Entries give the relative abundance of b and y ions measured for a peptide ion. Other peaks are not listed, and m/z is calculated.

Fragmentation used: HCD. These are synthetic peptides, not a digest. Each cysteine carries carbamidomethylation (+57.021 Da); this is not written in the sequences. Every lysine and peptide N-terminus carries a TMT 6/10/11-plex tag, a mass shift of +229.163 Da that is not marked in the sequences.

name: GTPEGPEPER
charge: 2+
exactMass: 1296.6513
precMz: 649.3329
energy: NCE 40
masses: [175.119,287.192,388.239,401.214,614.335,627.310,671.356,684.331,897.452,910.427,1123.547]
heights: [809,290,519,999,430,330,490,839,430,360,80]
annotation: ["y1","b1","b2","y3","b4","y5","b5","y6","b7","y8","b9"]

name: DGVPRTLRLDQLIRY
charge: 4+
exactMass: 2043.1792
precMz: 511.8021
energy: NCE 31
masses: [345.197,402.219,451.266,451.600,494.286,501.287,531.981,567.337,569.675,692.409]
heights: [107,71,107,999,71,107,36,178,36,107]
annotation: ["b1","b2","y3","b10³⁺","b11³⁺","b3","b12³⁺","y14³⁺","b13³⁺","y5"]

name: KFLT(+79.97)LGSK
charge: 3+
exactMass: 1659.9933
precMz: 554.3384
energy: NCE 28
masses: [294.218,367.752,376.276,424.294,463.308,514.801,520.329,571.343,587.428,599.854,633.413,643.370]
heights: [160,290,160,999,170,210,749,110,40,100,859,50]
annotation: ["b1²⁺","b2²⁺","y1","b3²⁺","y2","b4²⁺","y3","b5²⁺","b1","b6²⁺","y4","b7²⁺"]

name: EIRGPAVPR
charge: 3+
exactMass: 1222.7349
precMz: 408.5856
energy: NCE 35
masses: [136.589,175.119,186.124,270.169,272.172,298.679,314.703,343.213,359.213,371.240,376.730,391.740,427.258,433.272,442.277,472.297,476.793,539.330,596.352,628.398,752.453,782.472,853.509,952.578]
heights: [10,679,10,260,719,40,519,160,999,320,70,60,789,949,789,440,440,579,949,20,20,20,120,20]
annotation: ["y2²⁺","y1","y3²⁺","y5²⁺","y2","y6²⁺","b3²⁺","b4²⁺","b1","y3","y7²⁺","b5²⁺","b6²⁺","y8²⁺","y4","b2","b7²⁺","y5","y6","b3","y7","b5","b6","b7"]

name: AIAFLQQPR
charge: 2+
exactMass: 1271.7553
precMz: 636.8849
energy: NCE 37
masses: [175.119,272.172,301.207,400.230,414.291,485.328,528.289,632.397,641.373,745.481,788.441,859.478,873.540,972.562,1001.598]
heights: [150,390,819,90,460,679,100,999,120,519,180,410,320,320,120]
annotation: ["y1","y2","b1","y3","b2","b3","y4","b4","y5","b5","y6","y7","b6","y8","b7"]

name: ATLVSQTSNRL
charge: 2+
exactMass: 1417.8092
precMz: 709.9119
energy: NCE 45
masses: [288.203,301.207,402.255,489.278,515.339,590.326,614.407,644.365,701.440,805.416,829.498,904.485,930.546,1017.569,1118.616]
heights: [90,549,799,90,999,50,559,40,220,100,80,120,20,60,60]
annotation: ["y2","b1","b2","y4","b3","y5","b4","b10²⁺","b5","y7","b6","y8","b7","y9","y10"]

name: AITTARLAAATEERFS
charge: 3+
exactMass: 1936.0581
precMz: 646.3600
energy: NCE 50
masses: [106.050,253.118,301.207,409.219,414.291,422.266,478.808,514.327,515.339,538.262,549.845,585.364,616.387,635.888,667.305,687.424,700.409,768.352,839.389,910.427,981.464,1094.548]
heights: [70,150,999,250,629,120,40,100,450,260,190,110,400,40,30,170,60,60,60,90,80,40]
annotation: ["y1","y2","b1","y3","b2","b6²⁺","b7²⁺","b8²⁺","b3","y4","b9²⁺","b10²⁺","b4","b11²⁺","y5","b5","b12²⁺","y6","y7","y8","y9","y10"]

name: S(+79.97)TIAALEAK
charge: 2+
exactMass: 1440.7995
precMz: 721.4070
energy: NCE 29
masses: [376.276,397.169,447.313,498.216,576.355,611.300,682.337,689.440,753.375,760.477,831.514,866.459,944.598,995.501,1045.646,1066.538]
heights: [629,849,999,100,619,430,519,669,380,819,849,170,280,210,509,80]
annotation: ["y1","b1","y2","b2","y3","b3","b4","y4","b5","y5","y6","b6","y7","b7","y8","b8"]

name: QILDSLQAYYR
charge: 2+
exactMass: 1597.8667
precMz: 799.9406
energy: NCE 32
masses: [175.119,338.182,358.229,471.313,501.246,572.283,584.397,699.424,786.456,813.425,899.540,900.457,1015.484,1027.599,1098.636,1128.568,1241.652,1261.699,1424.762]
heights: [400,60,819,390,80,100,240,829,270,60,220,999,310,240,290,440,539,150,150]
annotation: ["y1","y2","b1","b2","y3","y4","b3","b4","b5","y6","b6","y7","y8","b7","b8","y9","y10","b9","b10"]

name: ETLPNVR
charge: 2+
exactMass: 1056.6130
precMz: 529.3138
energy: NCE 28
masses: [175.119,274.187,359.213,388.230,460.260,485.283,573.345,598.367,699.415,784.440,883.509]
heights: [999,100,330,10,170,170,909,90,240,360,230]
annotation: ["y1","y2","b1","y3","b2","y4","b3","y5","y6","b5","b6"]

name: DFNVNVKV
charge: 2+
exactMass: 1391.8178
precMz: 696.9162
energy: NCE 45
masses: [345.197,475.344,492.266,574.413,606.308,638.377,688.456,705.377,787.524,819.420,918.488,1048.635]
heights: [999,340,300,140,749,40,140,260,50,380,80,30]
annotation: ["b1","y2","b2","y3","b3","b7²⁺","y4","b4","y5","b5","b6","y7"]

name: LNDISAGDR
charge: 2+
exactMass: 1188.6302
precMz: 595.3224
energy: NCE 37
masses: [175.119,290.146,343.254,347.167,418.204,457.297,505.237,572.324,618.321,685.408,733.348,772.440,843.477,847.390,900.499,1015.526]
heights: [849,20,200,40,70,110,100,999,749,210,80,240,110,250,80,380]
annotation: ["y1","y2","b1","y3","y4","b2","y5","b3","y6","b4","y7","b5","b6","y8","b7","b8"]